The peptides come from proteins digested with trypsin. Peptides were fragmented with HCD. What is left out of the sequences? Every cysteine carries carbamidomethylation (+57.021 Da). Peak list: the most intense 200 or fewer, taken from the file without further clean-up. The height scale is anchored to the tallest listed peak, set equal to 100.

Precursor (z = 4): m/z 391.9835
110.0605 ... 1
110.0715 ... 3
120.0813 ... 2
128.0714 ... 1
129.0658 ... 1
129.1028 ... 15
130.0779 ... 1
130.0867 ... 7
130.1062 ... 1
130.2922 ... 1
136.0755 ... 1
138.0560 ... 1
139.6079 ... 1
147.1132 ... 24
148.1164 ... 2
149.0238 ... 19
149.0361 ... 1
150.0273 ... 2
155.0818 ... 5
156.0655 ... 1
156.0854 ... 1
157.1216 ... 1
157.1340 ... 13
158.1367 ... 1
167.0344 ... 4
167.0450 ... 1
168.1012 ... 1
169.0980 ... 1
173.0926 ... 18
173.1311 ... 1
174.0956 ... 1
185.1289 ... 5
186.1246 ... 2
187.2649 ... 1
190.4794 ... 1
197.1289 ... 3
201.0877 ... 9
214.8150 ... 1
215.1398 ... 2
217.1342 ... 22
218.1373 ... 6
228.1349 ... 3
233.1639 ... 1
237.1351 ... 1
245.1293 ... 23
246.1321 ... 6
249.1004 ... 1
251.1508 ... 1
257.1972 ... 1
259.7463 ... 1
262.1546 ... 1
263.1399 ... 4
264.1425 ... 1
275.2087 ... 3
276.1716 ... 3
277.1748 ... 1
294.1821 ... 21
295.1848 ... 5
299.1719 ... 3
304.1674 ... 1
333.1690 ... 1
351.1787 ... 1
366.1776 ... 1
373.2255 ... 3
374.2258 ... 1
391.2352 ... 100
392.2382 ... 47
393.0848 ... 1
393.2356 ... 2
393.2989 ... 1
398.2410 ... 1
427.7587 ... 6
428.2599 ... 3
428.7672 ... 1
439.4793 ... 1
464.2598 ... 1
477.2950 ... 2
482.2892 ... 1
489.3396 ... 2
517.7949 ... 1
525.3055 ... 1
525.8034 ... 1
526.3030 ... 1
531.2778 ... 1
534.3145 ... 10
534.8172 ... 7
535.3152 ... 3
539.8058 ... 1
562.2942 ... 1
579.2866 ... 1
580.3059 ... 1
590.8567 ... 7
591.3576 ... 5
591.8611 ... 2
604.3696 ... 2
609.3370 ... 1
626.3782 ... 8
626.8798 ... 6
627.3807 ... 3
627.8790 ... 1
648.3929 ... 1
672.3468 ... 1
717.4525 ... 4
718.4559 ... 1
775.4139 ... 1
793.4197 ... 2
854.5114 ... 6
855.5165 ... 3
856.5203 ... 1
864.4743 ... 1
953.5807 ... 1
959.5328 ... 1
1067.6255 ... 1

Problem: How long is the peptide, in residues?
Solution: Peptide length = 14 residues.

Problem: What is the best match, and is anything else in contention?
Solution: AEIAINVHLDTLKK - 99%

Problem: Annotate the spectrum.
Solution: 147.11 is y1 | 275.21 is y2 | 489.34 is y4 | 604.37 is y5 | 717.45 is y6 | 854.51 is y7 | 427.76 is y7^2+ | 953.58 is y8 | 477.30 is y8^2+ | 1067.63 is y9 | 534.31 is y9^2+ | 590.86 is y10^2+ | 626.38 is y11^2+ | 374.23 is y13^4+ | 201.09 is b2 | 129.10 is y1-H2O | 130.09 is y1-NH3 | 257.20 is y2-H2O | 525.31 is y9-H2O^2+ | 580.31 is b11-H2O^2+ | 173.09 is a2 | 299.17 is int AIN | 351.18 is int NVH | 366.18 is int HLD | 398.24 is int AINV | 464.26 is int INVH | 110.07 is immonium H | 130.11 is y1-H2O 13C | 148.12 is y1 13C | 174.10 is a2 13C | 428.26 is y7^2+ 13C | 525.80 is y9-H2O^2+ 13C | 526.30 is y9-H2O^2+ 13C2 | 534.82 is y9^2+ 13C | 535.32 is y9^2+ 13C2 | 591.36 is y10^2+ 13C | 591.86 is y10^2+ 13C2 | 626.88 is y11^2+ 13C | 627.38 is y11^2+ 13C2 | 627.88 is y11^2+ 13C3 | 718.46 is y6 13C | 855.52 is y7 13C | 856.52 is y7 13C2